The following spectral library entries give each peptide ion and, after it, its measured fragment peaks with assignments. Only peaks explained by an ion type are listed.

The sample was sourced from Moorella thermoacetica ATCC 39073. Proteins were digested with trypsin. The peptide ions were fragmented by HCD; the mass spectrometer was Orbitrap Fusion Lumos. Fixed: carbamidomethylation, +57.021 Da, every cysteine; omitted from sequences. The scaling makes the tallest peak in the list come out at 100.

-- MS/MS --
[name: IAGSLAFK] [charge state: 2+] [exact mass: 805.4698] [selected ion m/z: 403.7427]
#1 120.081:4 (imm. F)
#2 129.103:10 (y(1)-H2O+)
#3 130.087:5 (y(1)-NH3+)
#4 147.113:12 (y(1)+)
#5 157.134:42 (a(2)+)
#6 185.129:19 (b(2)+)
#7 216.098:5 (internal AGS)
#8 240.134:17 (internal GSL-H2O)
#9 258.145:8 (internal GSL)
#10 276.170:6 (y(2)-H2O+)
#11 294.181:48 (y(2)+)
#12 301.187:8 (a(4)+)
#13 311.172:8 (b(4)-H2O+)
#14 329.182:24 (b(4)+)
#15 365.219:28 (y(3)+)
#16 478.303:8 (y(4)+)
#17 565.337:6 (y(5)+)
#18 622.357:68 (y(6)+)
#19 693.394:100 (y(7)+)
Assignment confidence: 0.99